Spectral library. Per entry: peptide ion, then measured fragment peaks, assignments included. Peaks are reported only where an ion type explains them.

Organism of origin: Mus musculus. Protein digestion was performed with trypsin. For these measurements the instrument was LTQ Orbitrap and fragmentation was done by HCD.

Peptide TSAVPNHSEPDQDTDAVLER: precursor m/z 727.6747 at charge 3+
- 110.071: 33.0 (Imm-H)
- 161.092: 23.5 (a2+)
- 171.076: 59.7 (b2-H2O+)
- 175.119: 51.9 (y1+)
- 189.087: 22.6 (b2+)
- 212.103: 12.0 (internal PN)
- 225.098: 5.9 (internal HS)
- 242.113: 100.0 (b3-H2O+)
- 260.124: 47.8 (b3+)
- 286.152: 8.5 (y2-H2O+)
- 304.161: 9.3 (y2+)
- 349.161: 18.1 (internal PNH)
- 417.245: 22.7 (y3+)
- 436.194: 10.6 (internal PNHS)
- 516.313: 13.6 (y4+)
- 565.235: 29.7 (internal PNHSE)
- 587.351: 47.7 (y5+)
- 702.377: 26.2 (y6+)
- 803.427: 44.3 (y7+)
- 806.368: 10.9 (y14++)
- 911.913: 13.3 (y16++)
- 912.410: 21.8 (y16++ M+1)
- 918.450: 34.3 (y8+)
- 1029.490: 14.6 (y9-NH3+)
- 1046.515: 24.2 (y9+)
- 1240.585: 9.1 (y11-H2O+)
- 1258.589: 59.4 (y11+)
- 1474.666: 15.4 (y13+)
- 1475.669: 22.2 (y13+ M+1)
Reliability: confident